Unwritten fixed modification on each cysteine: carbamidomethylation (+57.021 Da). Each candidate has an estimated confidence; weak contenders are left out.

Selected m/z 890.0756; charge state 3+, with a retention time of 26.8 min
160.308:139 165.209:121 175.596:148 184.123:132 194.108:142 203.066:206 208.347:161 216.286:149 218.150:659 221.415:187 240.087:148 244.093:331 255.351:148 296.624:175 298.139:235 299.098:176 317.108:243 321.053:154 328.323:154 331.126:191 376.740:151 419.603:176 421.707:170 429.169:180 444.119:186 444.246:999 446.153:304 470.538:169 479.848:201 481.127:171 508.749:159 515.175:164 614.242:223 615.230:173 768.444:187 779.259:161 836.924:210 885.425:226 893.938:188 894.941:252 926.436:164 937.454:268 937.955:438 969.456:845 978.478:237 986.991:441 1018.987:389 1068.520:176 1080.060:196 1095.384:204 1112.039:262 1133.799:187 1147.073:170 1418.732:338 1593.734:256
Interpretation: SDNESVVSNGNM[+15.9949]YTIRPNTEPEAK
Conf.: 0.90
Elemental formula: C109H174N32O44S
Error: -1.2 ppm
Explained intensity: 55%
Backbone bonds with an ion: 10 of 23
Source protein: YD repeat protein (Fjoh_2667, A5FDH9)
Location: 547-570
Assigned peaks: {"203.066": "b2", "218.150": "y2", "244.093": "internal NE", "298.139": "internal PEA", "299.098": "b3-H2O", "317.108": "b3", "331.126": "internal NES", "444.246": "y4", "446.153": "b4", "515.175": "b5-H2O", "614.242": "b6-H2O", "615.230": "b6-NH3", "885.425": "y8", "937.454": "y17-CH4SO++", "937.955": "y17-CH4SO++ isotope", "969.456": "y17++", "986.991": "y18-CH4SO++", "1018.987": "y18++", "1068.520": "y19++", "1112.039": "y20++", "1418.732": "y12"}

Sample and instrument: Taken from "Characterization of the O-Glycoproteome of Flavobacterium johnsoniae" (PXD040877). The biological material was derived from Flavobacterium johnsoniae UW101. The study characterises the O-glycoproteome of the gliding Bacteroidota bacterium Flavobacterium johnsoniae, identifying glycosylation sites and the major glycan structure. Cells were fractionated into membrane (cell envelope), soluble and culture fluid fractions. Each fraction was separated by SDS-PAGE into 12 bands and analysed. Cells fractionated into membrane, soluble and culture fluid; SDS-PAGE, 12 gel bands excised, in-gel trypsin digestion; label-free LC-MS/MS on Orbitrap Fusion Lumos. Sample conditions: strain: UW101; extract: SDS-PAGE gel bands, trypsin digest. For digestion, trypsin was used. The experiment used Orbitrap Fusion Lumos as its mass spectrometer.